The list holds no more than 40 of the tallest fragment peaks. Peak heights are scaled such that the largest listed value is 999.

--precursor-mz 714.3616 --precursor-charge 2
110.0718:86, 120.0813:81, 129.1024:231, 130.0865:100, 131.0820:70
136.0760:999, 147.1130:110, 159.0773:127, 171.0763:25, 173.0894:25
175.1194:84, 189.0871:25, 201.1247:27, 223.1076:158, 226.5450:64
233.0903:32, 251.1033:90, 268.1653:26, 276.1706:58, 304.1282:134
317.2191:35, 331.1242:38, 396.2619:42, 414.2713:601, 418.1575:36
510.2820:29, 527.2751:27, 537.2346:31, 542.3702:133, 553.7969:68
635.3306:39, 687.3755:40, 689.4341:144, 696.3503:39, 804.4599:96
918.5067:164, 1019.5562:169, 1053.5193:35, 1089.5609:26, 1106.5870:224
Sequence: ASYSTNDFKPGLK, probability 0.99
Precursor mass error: -0.4 ppm
Matched intensity: 90%
Cleavages seen: 10 of 12
Residues whose order the peaks leave open: A1-S2, G11-L12
Peak annotations:
120.08	immonium F
129.10	y1-H2O
130.09	y1-NH3
131.08	a2
136.08	immonium Y
147.11	y1
159.08	b2
171.08	int. ST-H2O
189.09	int. ST
223.11	int. SY-CO
233.09	int. SY-H2O
251.10	int. SY
268.17	int. PGL
276.17	int. FK
304.13	b3-H2O
317.22	y3
331.12	int. TND
396.26	y4-H2O
414.27	y4
418.16	int. STND
510.28	y9(2+)
542.37	y5
553.80	y10(2+)
635.33	y11(2+)
689.43	y6
804.46	y7
918.51	y8
1019.56	y9
1089.56	y10-NH3
1106.59	y10

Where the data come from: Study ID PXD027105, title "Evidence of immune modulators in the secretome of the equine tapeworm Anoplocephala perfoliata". The proteins had been digested by trypsin. The peptides were measured on Q Exactive HF.